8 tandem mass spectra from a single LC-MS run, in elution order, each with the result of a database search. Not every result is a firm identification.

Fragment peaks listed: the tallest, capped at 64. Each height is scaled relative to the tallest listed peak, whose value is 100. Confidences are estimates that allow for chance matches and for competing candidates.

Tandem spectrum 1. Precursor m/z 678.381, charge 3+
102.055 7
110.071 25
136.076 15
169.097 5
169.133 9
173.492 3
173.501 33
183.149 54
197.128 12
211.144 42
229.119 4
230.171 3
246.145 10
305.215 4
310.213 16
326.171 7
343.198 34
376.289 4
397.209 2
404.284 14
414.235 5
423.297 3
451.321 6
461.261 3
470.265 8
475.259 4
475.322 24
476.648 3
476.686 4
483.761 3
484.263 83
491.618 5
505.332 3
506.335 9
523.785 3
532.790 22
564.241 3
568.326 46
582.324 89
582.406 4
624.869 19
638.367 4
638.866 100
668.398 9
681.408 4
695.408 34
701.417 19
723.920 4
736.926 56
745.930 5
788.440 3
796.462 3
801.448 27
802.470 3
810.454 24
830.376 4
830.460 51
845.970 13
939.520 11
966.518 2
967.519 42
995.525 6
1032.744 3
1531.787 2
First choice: [+304.2071]-VAPEEHPVLLTEAPLN, probability 99%
Peak annotations:
102.055 7 immonium E
110.071 25 immonium H
136.076 15 none
169.097 5 internal-AP
169.133 9 internal-PV-CO
173.492 3 none
173.501 33 none
183.149 54 internal-PL-CO
197.128 12 internal-PV
211.144 42 internal-PL
229.119 4 y2-NH3
230.171 3 none
246.145 10 y2
305.215 4 cleaved tag
310.213 16 internal-PVL
326.171 7 y3-NH3
343.198 34 y3
376.289 4 a1
397.209 2 y4-NH3
404.284 14 b1
414.235 5 y4
423.297 3 internal-PVLL
451.321 6 none
461.261 3 none
470.265 8 none
475.259 4 b6-H2O(2+)
475.322 24 b2
476.648 3 none
476.686 4 none
483.761 3 none
484.263 83 b6(2+)
491.618 5 none
505.332 3 none
506.335 9 none
523.785 3 b7-H2O(2+)
532.790 22 b7(2+)
564.241 3 none
568.326 46 none
582.324 89 b8(2+)
582.406 4 none
624.869 19 none
638.367 4 none
638.866 100 b9(2+)
668.398 9 none
681.408 4 none
695.408 34 b10(2+)
701.417 19 b4
723.920 4 none
736.926 56 b11-H2O(2+)
745.930 5 b11(2+)
788.440 3 none
796.462 3 none
801.448 27 b12-H2O(2+)
802.470 3 a5
810.454 24 b12(2+)
830.376 4 none
830.460 51 b5
845.970 13 b13(2+)
939.520 11 a6
966.518 2 none
967.519 42 b6
995.525 6 none
1032.744 3 none
1531.787 2 none

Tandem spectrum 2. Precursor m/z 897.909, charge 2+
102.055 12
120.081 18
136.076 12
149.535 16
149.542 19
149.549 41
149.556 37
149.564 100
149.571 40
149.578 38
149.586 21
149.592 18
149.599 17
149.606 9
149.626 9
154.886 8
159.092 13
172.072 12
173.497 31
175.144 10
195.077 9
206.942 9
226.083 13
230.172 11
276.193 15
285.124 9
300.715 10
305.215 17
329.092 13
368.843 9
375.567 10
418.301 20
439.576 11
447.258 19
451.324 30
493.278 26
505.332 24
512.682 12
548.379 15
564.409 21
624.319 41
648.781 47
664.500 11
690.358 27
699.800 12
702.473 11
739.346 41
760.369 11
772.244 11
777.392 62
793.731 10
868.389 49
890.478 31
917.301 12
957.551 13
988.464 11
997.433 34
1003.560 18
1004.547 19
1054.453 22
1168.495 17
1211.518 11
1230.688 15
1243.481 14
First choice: [+304.2071]-GMMDEEGNQFVAY, probability 99%
Protein: RNA polymerase II-associated factor 1 homolog (Paf1, Q8K2T8)
Species: Mus musculus
Peak annotations:
102.055 12 immonium E
120.081 18 immonium F
136.076 12 immonium Y
149.535 16 none
149.542 19 none
149.549 41 none
149.556 37 none
149.564 100 none
149.571 40 none
149.578 38 none
149.586 21 none
149.592 18 none
149.599 17 none
149.606 9 none
149.626 9 none
154.886 8 none
159.092 13 none
172.072 12 none
173.497 31 none
175.144 10 none
195.077 9 none
206.942 9 none
226.083 13 none
230.172 11 none
276.193 15 none
285.124 9 none
300.715 10 none
305.215 17 cleaved tag
329.092 13 none
368.843 9 none
375.567 10 none
418.301 20 none
439.576 11 none
447.258 19 none
451.324 30 none
493.278 26 b2
505.332 24 none
512.682 12 none
548.379 15 none
564.409 21 none
624.319 41 b3
648.781 47 none
664.500 11 none
690.358 27 none
699.800 12 none
702.473 11 none
739.346 41 b4
760.369 11 none
772.244 11 none
777.392 62 none
793.731 10 none
868.389 49 b5
890.478 31 none
917.301 12 none
957.551 13 none
988.464 11 none
997.433 34 b6
1003.560 18 none
1004.547 19 none
1054.453 22 b7
1168.495 17 b8
1211.518 11 none
1230.688 15 none
1243.481 14 none

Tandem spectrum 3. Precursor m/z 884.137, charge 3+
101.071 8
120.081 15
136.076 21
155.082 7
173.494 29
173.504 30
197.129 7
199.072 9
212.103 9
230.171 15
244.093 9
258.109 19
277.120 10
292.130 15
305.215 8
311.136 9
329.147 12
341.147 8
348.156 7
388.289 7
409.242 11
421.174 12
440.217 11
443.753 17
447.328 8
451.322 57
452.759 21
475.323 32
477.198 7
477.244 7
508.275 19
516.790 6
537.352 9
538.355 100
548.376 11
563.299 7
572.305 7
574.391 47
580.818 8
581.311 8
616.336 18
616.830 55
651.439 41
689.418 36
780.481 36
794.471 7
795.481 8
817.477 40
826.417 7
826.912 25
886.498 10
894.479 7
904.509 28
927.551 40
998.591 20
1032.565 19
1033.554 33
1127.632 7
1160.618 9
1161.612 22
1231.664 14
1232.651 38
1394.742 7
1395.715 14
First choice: [+304.2071]-GIVDQSQQ[+0.9840]AYQEAFEISK[+304.2071], probability 75%; [+304.2071]-GIVDQSQ[+0.9840]QAYQEAFEISK[+304.2071], probability 10%; [+304.2071]-GIVDQSQQAYQEAFEISK[+304.2071] via the M+1 peak, probability 10%
Protein: 14-3-3 protein zeta/delta (Ywhaz, P63101)
Species: Mus musculus
Peak annotations under the best match:
101.071 8 immonium Q
120.081 15 immonium F
136.076 21 immonium Y
155.082 7 none
173.494 29 none
173.504 30 none
197.129 7 none
199.072 9 none
212.103 9 none
230.171 15 none
244.093 9 internal-DQ
258.109 19 internal-QQ[+0.9840]
277.120 10 internal-FE
292.130 15 internal-YQ
305.215 8 cleaved tag
311.136 9 none
329.147 12 internal-QQ[+0.9840]A
341.147 8 none
348.156 7 internal-EAF
388.289 7 none
409.242 11 none
421.174 12 internal-YQE
440.217 11 none
443.753 17 none
447.328 8 a2
451.322 57 y1
452.759 21 none
475.323 32 b2
477.198 7 internal-EAFE
477.244 7 none
508.275 19 none
516.790 6 none
537.352 9 none
538.355 100 y2
548.376 11 none
563.299 7 none
572.305 7 none
574.391 47 b3
580.818 8 none
581.311 8 none
616.336 18 none
616.830 55 none
651.439 41 y3
689.418 36 b4
780.481 36 y4
794.471 7 none
795.481 8 none
817.477 40 b5
826.417 7 none
826.912 25 none
886.498 10 b6-H2O
894.479 7 none
904.509 28 b6
927.551 40 y5
998.591 20 y6
1032.565 19 b7
1033.554 33 none
1127.632 7 y7
1160.618 9 none
1161.612 22 b8
1231.664 14 none
1232.651 38 b9
1394.742 7 none
1395.715 14 b10

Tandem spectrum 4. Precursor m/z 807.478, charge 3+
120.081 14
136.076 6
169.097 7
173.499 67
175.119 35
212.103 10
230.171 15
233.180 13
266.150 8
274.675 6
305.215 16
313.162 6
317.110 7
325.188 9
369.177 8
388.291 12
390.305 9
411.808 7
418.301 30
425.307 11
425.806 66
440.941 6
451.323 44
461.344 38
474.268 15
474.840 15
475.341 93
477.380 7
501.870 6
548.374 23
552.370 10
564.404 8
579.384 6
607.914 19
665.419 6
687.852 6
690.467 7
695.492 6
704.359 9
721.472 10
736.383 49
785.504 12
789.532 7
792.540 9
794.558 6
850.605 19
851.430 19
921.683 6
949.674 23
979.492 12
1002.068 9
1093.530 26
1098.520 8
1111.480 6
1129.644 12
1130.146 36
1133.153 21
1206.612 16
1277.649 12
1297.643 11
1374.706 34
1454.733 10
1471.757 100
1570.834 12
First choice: [+304.2071]-LK[+304.2071]VPPAINQFTQ[+0.9840]ALDR, probability 98%
Protein: Large ribosomal subunit protein eL8 (Rpl7a, P12970)
Species: Mus musculus
Peak annotations:
120.081 14 immonium F
136.076 6 none
169.097 7 internal-PA
173.499 67 none
175.119 35 y1
212.103 10 none
230.171 15 none
233.180 13 none
266.150 8 internal-PPA
274.675 6 none
305.215 16 cleaved tag
313.162 6 none
317.110 7 none
325.188 9 none
369.177 8 none
388.291 12 none
390.305 9 a1
411.808 7 none
418.301 30 b1
425.307 11 none
425.806 66 b2(2+)
440.941 6 none
451.323 44 none
461.344 38 none
474.268 15 y4
474.840 15 none
475.341 93 b3(2+)
477.380 7 none
501.870 6 none
548.374 23 none
552.370 10 none
564.404 8 none
579.384 6 none
607.914 19 b6(2+)
665.419 6 none
687.852 6 y12(2+)
690.467 7 none
695.492 6 none
704.359 9 y6
721.472 10 b8(2+)
736.383 49 y13(2+)
785.504 12 b9(2+)
789.532 7 none
792.540 9 none
794.558 6 none
850.605 19 b2
851.430 19 y7
921.683 6 a3
949.674 23 b3
979.492 12 y8
1002.068 9 y15(2+)
1093.530 26 y9
1098.520 8 none
1111.480 6 none
1129.644 12 none
1130.146 36 none
1133.153 21 none
1206.612 16 y10
1277.649 12 y11
1297.643 11 none
1374.706 34 y12
1454.733 10 y13-NH3
1471.757 100 y13
1570.834 12 y14

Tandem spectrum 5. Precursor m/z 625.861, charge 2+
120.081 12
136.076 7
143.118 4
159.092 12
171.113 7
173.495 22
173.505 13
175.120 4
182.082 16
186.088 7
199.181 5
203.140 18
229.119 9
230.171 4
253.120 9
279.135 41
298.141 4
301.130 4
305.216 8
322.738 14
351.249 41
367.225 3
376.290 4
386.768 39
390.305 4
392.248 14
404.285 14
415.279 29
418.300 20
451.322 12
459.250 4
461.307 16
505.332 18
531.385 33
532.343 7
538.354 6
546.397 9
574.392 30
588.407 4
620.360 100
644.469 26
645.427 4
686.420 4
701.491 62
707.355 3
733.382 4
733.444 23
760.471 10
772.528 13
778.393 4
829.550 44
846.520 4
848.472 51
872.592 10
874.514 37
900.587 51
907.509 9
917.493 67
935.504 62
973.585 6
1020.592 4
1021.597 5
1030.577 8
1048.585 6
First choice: [+304.2071]-SLDLDSIIA, probability 99%
Peak annotations:
120.081 12 none
136.076 7 none
143.118 4 none
159.092 12 none
171.113 7 none
173.495 22 none
173.505 13 none
175.120 4 none
182.082 16 none
186.088 7 none
199.181 5 none
203.140 18 y2
229.119 9 none
230.171 4 none
253.120 9 none
279.135 41 none
298.141 4 none
301.130 4 none
305.216 8 cleaved tag
322.738 14 none
351.249 41 none
367.225 3 none
376.290 4 none
386.768 39 none
390.305 4 none
392.248 14 b1
404.285 14 none
415.279 29 none
418.300 20 none
451.322 12 none
459.250 4 none
461.307 16 none
505.332 18 b2
531.385 33 none
532.343 7 none
538.354 6 none
546.397 9 none
574.392 30 none
588.407 4 none
620.360 100 b3
644.469 26 none
645.427 4 none
686.420 4 none
701.491 62 none
707.355 3 none
733.382 4 none
733.444 23 b4
760.471 10 none
772.528 13 none
778.393 4 none
829.550 44 none
846.520 4 none
848.472 51 b5
872.592 10 none
874.514 37 none
900.587 51 none
907.509 9 a6
917.493 67 b6-H2O
935.504 62 b6
973.585 6 none
1020.592 4 a7
1021.597 5 none
1030.577 8 b7-H2O
1048.585 6 b7

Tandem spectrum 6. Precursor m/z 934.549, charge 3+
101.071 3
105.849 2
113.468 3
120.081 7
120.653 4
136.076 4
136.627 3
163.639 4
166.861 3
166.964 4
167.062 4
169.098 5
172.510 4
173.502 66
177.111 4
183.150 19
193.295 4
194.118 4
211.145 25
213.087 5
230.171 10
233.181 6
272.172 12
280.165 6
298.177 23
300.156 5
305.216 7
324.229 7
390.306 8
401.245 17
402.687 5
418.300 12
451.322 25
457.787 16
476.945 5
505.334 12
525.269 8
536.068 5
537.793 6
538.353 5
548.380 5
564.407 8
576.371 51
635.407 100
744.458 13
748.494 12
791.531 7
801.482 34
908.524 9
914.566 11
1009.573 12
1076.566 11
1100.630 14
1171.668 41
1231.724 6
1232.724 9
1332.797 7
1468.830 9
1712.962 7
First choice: [+304.2071]-SLAPAGIADAPLSPLLTC[+57.0215]IPSK[+304.2071] via the M+1 peak, probability 99%
Protein: Centromere protein N (Cenpn, Q9CZW2)
Species: Mus musculus
Peak annotations:
101.071 3 none
105.849 2 none
113.468 3 none
120.081 7 none
120.653 4 none
136.076 4 none
136.627 3 none
163.639 4 none
166.861 3 none
166.964 4 none
167.062 4 none
169.098 5 internal-AP
172.510 4 none
173.502 66 none
177.111 4 none
183.150 19 internal-PL-CO
193.295 4 none
194.118 4 none
211.145 25 internal-PL
213.087 5 none
230.171 10 none
233.181 6 none
272.172 12 none
280.165 6 internal-PLS-H2O
298.177 23 internal-PLS
300.156 5 internal-IAD
305.216 7 cleaved tag
324.229 7 internal-PLL
390.306 8 none
401.245 17 none
402.687 5 none
418.300 12 none
451.322 25 y1
457.787 16 none
476.945 5 none
505.334 12 b2
525.269 8 internal-PAGIAD
536.068 5 none
537.793 6 none
538.353 5 y2
548.380 5 a3
564.407 8 none
576.371 51 b3
635.407 100 y3
744.458 13 b5
748.494 12 y4
791.531 7 none
801.482 34 b6
908.524 9 y5
914.566 11 b7
1009.573 12 y6
1076.566 11 none
1100.630 14 b9
1171.668 41 b10
1231.724 6 none
1232.724 9 none
1332.797 7 y9
1468.830 9 b13
1712.962 7 none

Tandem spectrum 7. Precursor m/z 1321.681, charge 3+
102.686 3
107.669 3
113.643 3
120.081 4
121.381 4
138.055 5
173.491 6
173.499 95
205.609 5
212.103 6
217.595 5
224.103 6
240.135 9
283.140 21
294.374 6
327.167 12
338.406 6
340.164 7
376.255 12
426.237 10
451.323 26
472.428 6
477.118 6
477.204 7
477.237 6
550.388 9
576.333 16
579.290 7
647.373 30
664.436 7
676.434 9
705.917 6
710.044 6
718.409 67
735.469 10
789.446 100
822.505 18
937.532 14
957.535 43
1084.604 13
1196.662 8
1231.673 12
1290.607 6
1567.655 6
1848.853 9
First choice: [+304.2071]-AEAAAAPAPAAGPGQMSFTFASPTQVFFDSANVK[+304.2071], probability 90%
Protein: ATP synthase F(1) complex subunit delta, mitochondrial (Atp5f1d, Q9D3D9)
Species: Mus musculus
Peak annotations:
102.686 3 none
107.669 3 none
113.643 3 none
120.081 4 immonium F
121.381 4 none
138.055 5 none
173.491 6 none
173.499 95 none
205.609 5 none
212.103 6 internal-GPG
217.595 5 none
224.103 6 none
240.135 9 internal-AAP
283.140 21 internal-PGQ
294.374 6 none
327.167 12 internal-PTQ
338.406 6 none
340.164 7 internal-GPGQ
376.255 12 b1
426.237 10 internal-PTQV
451.323 26 y1
472.428 6 none
477.118 6 none
477.204 7 none
477.237 6 none
550.388 9 y2
576.333 16 b3
579.290 7 none
647.373 30 b4
664.436 7 y3
676.434 9 none
705.917 6 none
710.044 6 none
718.409 67 b5
735.469 10 y4
789.446 100 b6
822.505 18 y5
937.532 14 y6
957.535 43 b8
1084.604 13 y7
1196.662 8 b11
1231.673 12 y8
1290.607 6 none
1567.655 6 none
1848.853 9 none

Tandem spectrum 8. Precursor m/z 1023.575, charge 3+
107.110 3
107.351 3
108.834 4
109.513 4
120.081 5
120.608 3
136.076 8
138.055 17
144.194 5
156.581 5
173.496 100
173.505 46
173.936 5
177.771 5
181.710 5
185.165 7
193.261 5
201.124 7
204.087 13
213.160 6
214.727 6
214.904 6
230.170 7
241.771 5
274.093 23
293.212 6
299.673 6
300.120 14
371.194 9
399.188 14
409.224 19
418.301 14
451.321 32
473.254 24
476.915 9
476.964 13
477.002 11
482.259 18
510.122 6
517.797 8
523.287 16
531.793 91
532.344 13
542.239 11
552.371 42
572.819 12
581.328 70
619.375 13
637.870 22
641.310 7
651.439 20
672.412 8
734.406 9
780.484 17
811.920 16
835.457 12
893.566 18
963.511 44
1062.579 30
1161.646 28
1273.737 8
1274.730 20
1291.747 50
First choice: [+304.2071]-LNSN[+0.9840]TQVVLLSATMPSDVLEVTK[+304.2071], probability 98%
Protein: Eukaryotic initiation factor 4A-I (Eif4a1, P60843)
Species: Mus musculus
Peak annotations:
107.110 3 none
107.351 3 none
108.834 4 none
109.513 4 none
120.081 5 none
120.608 3 none
136.076 8 none
138.055 17 none
144.194 5 none
156.581 5 none
173.496 100 none
173.505 46 none
173.936 5 none
177.771 5 none
181.710 5 none
185.165 7 none
193.261 5 none
201.124 7 none
204.087 13 none
213.160 6 none
214.727 6 none
214.904 6 none
230.170 7 none
241.771 5 none
274.093 23 none
293.212 6 none
299.673 6 none
300.120 14 internal-PSD
371.194 9 none
399.188 14 internal-PSDV
409.224 19 none
418.301 14 b1
451.321 32 y1
473.254 24 none
476.915 9 none
476.964 13 none
477.002 11 none
482.259 18 none
510.122 6 none
517.797 8 none
523.287 16 none
531.793 91 none
532.344 13 b2
542.239 11 none
552.371 42 y2
572.819 12 none
581.328 70 none
619.375 13 b3
637.870 22 y9-NH3(2+)
641.310 7 none
651.439 20 y3
672.412 8 none
734.406 9 b4
780.484 17 y4
811.920 16 none
835.457 12 b5
893.566 18 y5
963.511 44 b6
1062.579 30 b7
1161.646 28 b8
1273.737 8 y9-H2O
1274.730 20 b9
1291.747 50 y9

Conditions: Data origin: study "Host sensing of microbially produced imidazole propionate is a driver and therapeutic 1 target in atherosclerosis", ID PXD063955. The sample analysed here came from Mus musculus. Proteolysis: trypsin. Instrument used: Orbitrap Fusion. Fragmentation used: HCD.